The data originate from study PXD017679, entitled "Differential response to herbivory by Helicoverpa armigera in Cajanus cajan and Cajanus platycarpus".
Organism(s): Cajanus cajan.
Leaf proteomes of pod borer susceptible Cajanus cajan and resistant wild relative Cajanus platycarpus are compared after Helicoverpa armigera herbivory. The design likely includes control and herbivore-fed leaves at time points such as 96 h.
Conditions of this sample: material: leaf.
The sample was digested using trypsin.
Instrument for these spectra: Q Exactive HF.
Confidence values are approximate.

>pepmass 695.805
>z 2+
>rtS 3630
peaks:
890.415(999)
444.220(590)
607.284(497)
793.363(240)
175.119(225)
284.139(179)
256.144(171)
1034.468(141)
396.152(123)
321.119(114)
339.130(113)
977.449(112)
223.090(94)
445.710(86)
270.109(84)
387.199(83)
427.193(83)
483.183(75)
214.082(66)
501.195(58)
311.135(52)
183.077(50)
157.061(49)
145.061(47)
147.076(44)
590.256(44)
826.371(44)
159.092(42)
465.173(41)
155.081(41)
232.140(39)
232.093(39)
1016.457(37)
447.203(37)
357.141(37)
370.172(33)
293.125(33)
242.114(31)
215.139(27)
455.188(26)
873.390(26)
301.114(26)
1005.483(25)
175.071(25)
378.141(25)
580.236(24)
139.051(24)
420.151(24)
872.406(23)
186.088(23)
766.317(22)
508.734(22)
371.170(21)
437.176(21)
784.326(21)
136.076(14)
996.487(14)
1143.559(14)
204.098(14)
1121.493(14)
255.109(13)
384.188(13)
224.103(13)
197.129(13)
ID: (pyro)-QASSGSPWYGPDR
Confidence: 99%
Elemental formula: C61H83N17O21 | Theoretical neutral mass: 1389.5949 Da | Share of listed intensity explained: 86% | Bonds covered: 10 of 12 | Protein: Chlorophyll a-b binding protein, chloroplastic (H6UJ34) | Residues: 39-51 | Neutral mass: 1389.595 Da
Interpreted peaks: 175.119 is y1, 387.199 is y3, 444.220 is y4, 607.284 is y5, 793.363 is y6, 890.415 is y7, 445.710 is y7^2, 977.449 is y8, 1034.468 is y9, 1121.493 is y10, 183.077 is b2, 270.109 is b3, 357.141 is b4, 501.195 is b6, 784.326 is b8, 370.172 is y3-17, 427.193 is y4-17, 590.256 is y5-17, 872.406 is y7-18, 873.390 is y7-17, 1016.457 is y9-18, 508.734 is y9-18^2, 339.130 is b4-18, 396.152 is b5-18, 483.183 is b6-18, 580.236 is b7-18, 766.317 is b8-18, 155.081 is a2, 242.114 is a3, 145.061 is internal-SG, 147.076 is internal-SS-28, 157.061 is internal-SS-18, 175.071 is internal-SS, 214.082 is internal-SSG-18, 232.093 is internal-SSG, 256.144 is internal-PW-28, 284.139 is internal-PW, 371.170 is internal-SPW, 447.203 is internal-PWY, 136.076 is Imm-Y, 159.092 is Imm-W